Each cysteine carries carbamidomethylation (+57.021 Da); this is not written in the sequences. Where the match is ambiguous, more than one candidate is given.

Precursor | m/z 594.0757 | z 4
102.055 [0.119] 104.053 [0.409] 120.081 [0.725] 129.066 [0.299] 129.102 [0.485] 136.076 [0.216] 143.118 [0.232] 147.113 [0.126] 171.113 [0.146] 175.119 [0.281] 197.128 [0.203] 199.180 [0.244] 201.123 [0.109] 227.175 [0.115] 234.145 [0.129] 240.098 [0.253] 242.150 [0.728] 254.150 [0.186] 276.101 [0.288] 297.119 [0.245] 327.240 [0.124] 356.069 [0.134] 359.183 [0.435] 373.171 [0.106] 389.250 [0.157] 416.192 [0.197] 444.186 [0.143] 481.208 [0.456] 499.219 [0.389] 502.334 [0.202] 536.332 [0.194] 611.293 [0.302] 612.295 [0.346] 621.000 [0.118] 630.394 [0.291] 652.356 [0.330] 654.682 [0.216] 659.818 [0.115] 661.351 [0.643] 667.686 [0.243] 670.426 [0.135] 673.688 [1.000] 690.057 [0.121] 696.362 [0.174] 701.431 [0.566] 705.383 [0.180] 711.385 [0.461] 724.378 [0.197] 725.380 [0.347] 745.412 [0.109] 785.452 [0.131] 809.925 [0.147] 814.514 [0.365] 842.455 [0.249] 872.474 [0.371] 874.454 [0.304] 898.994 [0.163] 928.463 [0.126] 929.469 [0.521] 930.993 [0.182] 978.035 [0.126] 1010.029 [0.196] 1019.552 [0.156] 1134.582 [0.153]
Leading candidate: AGLLGTLEEM[+15.9949]RDEKLAQLITR, almost certain
Mods: oxidation on M10
Chemical formula: C101H177N29O34S
Theoretical neutral mass: 2372.2733 Da
Mass error: +0.1 ppm
Intensity explained: 41%
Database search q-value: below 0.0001
Protein match: Myosin-4 (Myh4, Q5SX39)
Residues: 771-791
Neutral mass: 2372.274 Da
Identified fragments: E immonium 102.055, M immonium 104.053, b2 129.066, y1 175.119, b3 242.150, int(DEK) 373.171, y3 389.250, y4 502.334, y9++ 536.332, y15+++ 621.000, y5 630.394, y16+++ 654.682, y17+++ 673.688, y6 701.431, y18+++ 711.385, y12++ 745.412, y13++ 809.925, y7 814.514, y14-CH4SO++ 842.455, y14++ 874.454, y15-CH4SO++ 898.994, y15++ 930.993, y17-CH4SO++ 978.035, y17++ 1010.029

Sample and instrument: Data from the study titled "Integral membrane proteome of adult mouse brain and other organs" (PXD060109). Species sampled: Mus musculus. Sample conditions: genotype: wild type; material: skeletal muscle; extract: integral membrane fraction (carbonate-extracted); time: adult. Protease used: trypsin.